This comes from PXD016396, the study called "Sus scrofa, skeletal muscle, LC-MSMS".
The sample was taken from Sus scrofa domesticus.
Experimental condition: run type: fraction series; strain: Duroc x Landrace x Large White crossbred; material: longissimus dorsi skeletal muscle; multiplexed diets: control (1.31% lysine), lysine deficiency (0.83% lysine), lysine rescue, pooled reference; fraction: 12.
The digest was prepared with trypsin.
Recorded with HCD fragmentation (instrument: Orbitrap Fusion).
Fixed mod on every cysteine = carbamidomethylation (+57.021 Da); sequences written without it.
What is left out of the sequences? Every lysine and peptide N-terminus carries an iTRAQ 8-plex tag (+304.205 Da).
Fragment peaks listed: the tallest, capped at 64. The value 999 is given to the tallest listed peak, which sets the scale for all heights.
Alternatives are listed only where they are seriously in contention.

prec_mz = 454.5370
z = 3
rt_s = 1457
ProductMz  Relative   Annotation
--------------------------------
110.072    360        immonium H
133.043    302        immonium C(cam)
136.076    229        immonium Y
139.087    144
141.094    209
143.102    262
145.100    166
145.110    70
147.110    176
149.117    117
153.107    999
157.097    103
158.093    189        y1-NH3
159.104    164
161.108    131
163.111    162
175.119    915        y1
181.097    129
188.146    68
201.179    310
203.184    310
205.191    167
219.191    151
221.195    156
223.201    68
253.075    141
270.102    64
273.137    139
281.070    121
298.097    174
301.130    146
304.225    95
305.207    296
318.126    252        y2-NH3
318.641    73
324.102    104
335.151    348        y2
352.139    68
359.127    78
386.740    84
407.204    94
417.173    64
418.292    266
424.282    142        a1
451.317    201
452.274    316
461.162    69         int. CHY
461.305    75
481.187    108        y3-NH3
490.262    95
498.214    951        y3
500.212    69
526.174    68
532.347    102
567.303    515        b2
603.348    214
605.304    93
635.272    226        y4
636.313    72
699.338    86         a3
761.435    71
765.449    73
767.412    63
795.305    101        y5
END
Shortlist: {"FDCHYCR": "99%"}
Modifications: only the fixed ones; Calculated monoisotopic mass: 1360.5959 Da; Error: -5.0 ppm; Matched intensity: 39%; Bond coverage: 5 of 6; Precursor neutral mass: 1360.589 Da; Order taken from the database: F1-D2